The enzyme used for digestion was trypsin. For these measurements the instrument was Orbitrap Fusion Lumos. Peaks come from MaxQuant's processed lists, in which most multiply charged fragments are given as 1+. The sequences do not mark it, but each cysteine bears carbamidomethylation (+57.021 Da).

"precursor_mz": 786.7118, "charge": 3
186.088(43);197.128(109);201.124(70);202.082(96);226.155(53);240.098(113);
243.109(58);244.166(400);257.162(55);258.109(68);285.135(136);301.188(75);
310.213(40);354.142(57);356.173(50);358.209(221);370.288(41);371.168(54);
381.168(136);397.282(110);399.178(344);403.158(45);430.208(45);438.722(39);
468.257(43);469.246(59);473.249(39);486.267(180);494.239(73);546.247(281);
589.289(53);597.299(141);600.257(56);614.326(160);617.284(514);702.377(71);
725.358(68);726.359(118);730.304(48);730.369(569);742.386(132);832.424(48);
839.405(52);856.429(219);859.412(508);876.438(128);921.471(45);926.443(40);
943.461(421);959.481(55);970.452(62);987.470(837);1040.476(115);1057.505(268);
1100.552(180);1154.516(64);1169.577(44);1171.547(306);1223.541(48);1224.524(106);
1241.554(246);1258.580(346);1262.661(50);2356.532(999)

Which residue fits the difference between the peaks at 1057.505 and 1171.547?
The two peaks differ by 114.042; this matches asparagine (N), residue mass 114.043.

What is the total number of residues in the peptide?
It contains 20 residues.

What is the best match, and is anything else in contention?
#1 NFHFAIEQISNNSNQQQNPK (confidence 99%)

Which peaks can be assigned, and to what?
201.12 internal IS | 202.08 internal SN | 226.16 y2-H2O | 240.10 internal EQ-H2O | 243.11 internal NQ | 244.17 y2 | 258.11 internal EQ | 285.14 internal FH | 356.17 internal HFA | 358.21 y3 | 371.17 internal NQQ | 381.17 b3-H2O | 399.18 b3 | 403.16 internal SNNS | 430.21 b7^2 | 468.26 y4-H2O | 469.25 y4-NH3 | 486.27 y4 | 494.24 b8^2 | 546.25 b4 | 589.29 a5 | 597.30 y5-NH3 | 600.26 b5-NH3 | 614.33 y5 | 617.28 b5 | 702.38 a6 | 725.36 y6-NH3 | 730.37 b6 | 742.39 y6 | 839.41 y7-NH3 | 856.43 y7 | 859.41 b7 | 926.44 y8-NH3 | 943.46 y8 | 959.48 a8 | 970.45 b8-NH3 | 987.47 b8 | 1040.48 y9-NH3 | 1057.51 y9 | 1100.55 b9 | 1154.52 y10-NH3 | 1169.58 b10-H2O | 1171.55 y10 | 1241.55 y11-NH3 | 1258.58 y11

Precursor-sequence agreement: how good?
Calculated m/z: 786.7122; error: -0.6 ppm.

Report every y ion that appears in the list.
y2, y3, y4, y5, y6, y7, y8, y9, y10 and y11.